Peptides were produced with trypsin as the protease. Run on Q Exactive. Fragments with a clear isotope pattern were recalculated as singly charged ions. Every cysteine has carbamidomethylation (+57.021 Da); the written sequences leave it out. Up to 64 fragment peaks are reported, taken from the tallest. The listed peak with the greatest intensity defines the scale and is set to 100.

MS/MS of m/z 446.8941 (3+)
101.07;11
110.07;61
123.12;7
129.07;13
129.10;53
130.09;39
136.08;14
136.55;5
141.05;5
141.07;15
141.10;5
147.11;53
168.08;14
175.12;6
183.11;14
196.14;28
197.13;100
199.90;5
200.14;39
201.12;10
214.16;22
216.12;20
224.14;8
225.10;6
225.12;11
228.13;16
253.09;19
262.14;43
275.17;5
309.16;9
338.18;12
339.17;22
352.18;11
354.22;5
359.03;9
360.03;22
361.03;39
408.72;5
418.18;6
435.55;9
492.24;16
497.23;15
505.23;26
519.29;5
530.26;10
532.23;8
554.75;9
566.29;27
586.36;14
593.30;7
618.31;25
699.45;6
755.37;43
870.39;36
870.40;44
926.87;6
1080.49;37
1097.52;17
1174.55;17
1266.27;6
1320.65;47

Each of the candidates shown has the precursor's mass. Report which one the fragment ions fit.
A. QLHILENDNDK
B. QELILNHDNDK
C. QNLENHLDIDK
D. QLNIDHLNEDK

QLNIDHLNEDK, choice D. In terms of matched b and y ions, the counts are 3 for A, 2 for B, 3 for C and 8 for D.

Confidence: very high, 99%
Ion assignments:
ion	m/z
y1	147.11
y2	262.14
y4	505.23
y5	618.31
y6	755.37
y7	870.40
y8++	492.24
y9	1097.52
y1-H2O	129.10
y1-NH3	130.09
y9-NH3	1080.49
b2-H2O	224.14
b2-NH3	225.12
b3-H2O	338.18
b3-NH3	339.17
b5-H2O	566.29
b6-H2O++	352.18
b7-H2O++	408.72
b10-H2O	1174.55
a1	101.07
a2	214.16
LN-CO internal	200.14
DH-CO internal	225.10
LN internal	228.13
DH internal	253.09
imm(H)	110.07